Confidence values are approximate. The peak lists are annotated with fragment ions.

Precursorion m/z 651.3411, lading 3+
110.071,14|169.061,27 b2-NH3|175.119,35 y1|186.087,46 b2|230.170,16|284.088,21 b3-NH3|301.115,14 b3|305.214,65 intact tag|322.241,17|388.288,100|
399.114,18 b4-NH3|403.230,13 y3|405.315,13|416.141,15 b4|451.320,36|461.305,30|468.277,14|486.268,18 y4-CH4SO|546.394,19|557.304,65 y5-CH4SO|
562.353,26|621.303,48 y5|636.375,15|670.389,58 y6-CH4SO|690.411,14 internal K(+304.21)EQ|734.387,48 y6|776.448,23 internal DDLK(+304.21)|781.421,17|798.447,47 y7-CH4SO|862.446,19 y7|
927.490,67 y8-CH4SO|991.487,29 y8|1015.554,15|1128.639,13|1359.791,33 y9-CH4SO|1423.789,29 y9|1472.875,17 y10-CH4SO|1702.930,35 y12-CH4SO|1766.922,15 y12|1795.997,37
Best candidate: GQDDLK(+304.21)EQLAM(+15.99)VER
Assignment confidence: very strong
Not ruled out: none
Modified residues: a TMTpro tag on K6 and oxidation on M11; Formula: C75[13C]7H139N21[15N]2O29S; Mass error: +0.5 ppm; Intensity explained: 68%; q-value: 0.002; Measured neutral mass: 1951.001 Da

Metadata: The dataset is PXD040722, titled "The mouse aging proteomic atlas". In terms of species, the sample is from Mus musculus. The digesting enzyme was trypsin. Spectra from Orbitrap Fusion Lumos.